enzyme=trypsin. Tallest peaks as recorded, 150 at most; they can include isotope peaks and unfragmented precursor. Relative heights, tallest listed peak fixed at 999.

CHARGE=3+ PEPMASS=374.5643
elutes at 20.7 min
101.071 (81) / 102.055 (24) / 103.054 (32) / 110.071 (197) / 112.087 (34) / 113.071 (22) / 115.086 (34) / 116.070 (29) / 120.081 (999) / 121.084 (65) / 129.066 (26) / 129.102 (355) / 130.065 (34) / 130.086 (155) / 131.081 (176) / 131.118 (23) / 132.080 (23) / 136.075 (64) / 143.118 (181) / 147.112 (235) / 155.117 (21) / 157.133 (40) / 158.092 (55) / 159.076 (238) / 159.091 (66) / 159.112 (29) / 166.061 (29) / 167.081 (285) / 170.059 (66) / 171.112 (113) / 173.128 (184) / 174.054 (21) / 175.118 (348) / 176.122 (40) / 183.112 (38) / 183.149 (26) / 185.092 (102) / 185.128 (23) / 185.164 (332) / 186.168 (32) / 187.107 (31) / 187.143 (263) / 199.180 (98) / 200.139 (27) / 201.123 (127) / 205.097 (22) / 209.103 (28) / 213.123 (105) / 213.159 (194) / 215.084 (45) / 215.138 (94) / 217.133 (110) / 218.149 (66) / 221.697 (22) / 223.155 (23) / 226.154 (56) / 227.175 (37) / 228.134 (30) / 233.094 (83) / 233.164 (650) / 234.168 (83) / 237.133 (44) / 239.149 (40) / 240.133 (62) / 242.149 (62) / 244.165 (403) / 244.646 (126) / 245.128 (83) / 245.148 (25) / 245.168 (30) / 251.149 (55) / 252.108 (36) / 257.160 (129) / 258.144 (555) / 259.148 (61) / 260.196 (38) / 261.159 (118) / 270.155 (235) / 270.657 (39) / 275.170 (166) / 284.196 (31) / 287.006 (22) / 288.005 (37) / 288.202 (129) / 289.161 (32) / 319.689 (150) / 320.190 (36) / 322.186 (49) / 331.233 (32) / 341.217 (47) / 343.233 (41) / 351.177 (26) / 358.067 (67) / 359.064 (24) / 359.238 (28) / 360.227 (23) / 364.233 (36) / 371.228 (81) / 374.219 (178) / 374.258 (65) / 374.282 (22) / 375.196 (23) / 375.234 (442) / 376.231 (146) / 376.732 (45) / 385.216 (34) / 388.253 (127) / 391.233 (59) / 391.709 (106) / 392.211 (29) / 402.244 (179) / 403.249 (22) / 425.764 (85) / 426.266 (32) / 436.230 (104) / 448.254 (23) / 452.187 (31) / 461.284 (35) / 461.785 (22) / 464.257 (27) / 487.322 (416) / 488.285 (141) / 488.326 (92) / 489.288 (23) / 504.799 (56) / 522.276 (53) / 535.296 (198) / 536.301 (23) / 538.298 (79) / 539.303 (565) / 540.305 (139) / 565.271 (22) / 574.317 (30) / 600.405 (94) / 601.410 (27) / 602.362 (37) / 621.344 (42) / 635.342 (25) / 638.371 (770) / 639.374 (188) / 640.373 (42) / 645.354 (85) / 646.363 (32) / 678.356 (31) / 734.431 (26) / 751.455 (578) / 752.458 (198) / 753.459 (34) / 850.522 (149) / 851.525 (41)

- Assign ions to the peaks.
  175.118 [y1], 288.202 [y2], 402.244 [y3], 539.303 [y4], 270.155 [y4^2], 638.371 [y5], 319.689 [y5^2], 751.455 [y6], 376.231 [y6^2], 850.522 [y7], 425.764 [y7^2], 461.284 [y8^2], 504.799 [y9^2], 201.123 [b2], 371.228 [b4], 158.092 [y1-17], 385.216 [y3-17], 522.276 [y4-17], 621.344 [y5-17], 734.431 [y6-17], 183.112 [b2-18], 173.128 [a2], 244.165 [a3], 343.233 [a4], 240.133 [SAV-18 internal], 258.144 [SAV internal], 284.196 [AVI internal], 351.177 [VHN internal], 464.257 [IVHN internal], 110.071 [imm H], 112.087 [imm R-17], 176.122 [y1 isotope], 259.148 [SAV internal isotope], 270.657 [y4^2 isotope], 320.190 [y5^2 isotope], 376.732 [y6^2 isotope], 403.249 [y3 isotope], 426.266 [y7^2 isotope], 461.785 [y8^2 isotope], 540.305 [y4 isotope], 639.374 [y5 isotope], 640.373 [y5 2nd isotope], 752.458 [y6 isotope], 753.459 [y6 2nd isotope], 851.525 [y7 isotope]

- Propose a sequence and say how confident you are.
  {"ISAVIVHNLR": 0.99}

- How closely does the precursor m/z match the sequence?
  Calculation gives m/z 374.5645, hence an error of -0.5 ppm.

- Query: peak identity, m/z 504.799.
  m/z 504.799 corresponds to y9^2, i.e. the last 9 residues (SAVIVHNLR), charge 2+.

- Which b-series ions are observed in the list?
  b2 and b4.